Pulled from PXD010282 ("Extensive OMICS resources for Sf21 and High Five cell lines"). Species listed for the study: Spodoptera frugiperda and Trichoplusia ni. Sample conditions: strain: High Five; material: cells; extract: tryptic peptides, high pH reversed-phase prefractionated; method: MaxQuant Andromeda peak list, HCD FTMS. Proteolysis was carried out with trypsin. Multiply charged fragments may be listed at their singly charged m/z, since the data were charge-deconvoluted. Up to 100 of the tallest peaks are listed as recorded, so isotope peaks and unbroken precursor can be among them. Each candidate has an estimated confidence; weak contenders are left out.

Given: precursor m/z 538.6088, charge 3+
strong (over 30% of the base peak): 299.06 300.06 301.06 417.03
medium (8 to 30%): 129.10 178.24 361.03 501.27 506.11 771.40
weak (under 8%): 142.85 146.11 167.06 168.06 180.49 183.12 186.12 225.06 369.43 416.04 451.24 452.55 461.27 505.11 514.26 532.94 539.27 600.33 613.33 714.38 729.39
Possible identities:
#1 TGKVDVENGTVEHTK - strong, 90%
Modifications: none | Elemental formula: C67H112N20O26 | Precursor error: -0.7 ppm | Bond coverage: 7 of 14 | Species: Trichoplusia ni | Order not fixed by the main ion series: T1-D5, E12-K15
Labelled peaks: 501.27 b5, 129.10 y1-H2O, 771.40 y7, 600.33 b6, 613.33 y5, 514.26 y4, 532.94 precursor-NH3^3, 729.39 b7, 714.38 y6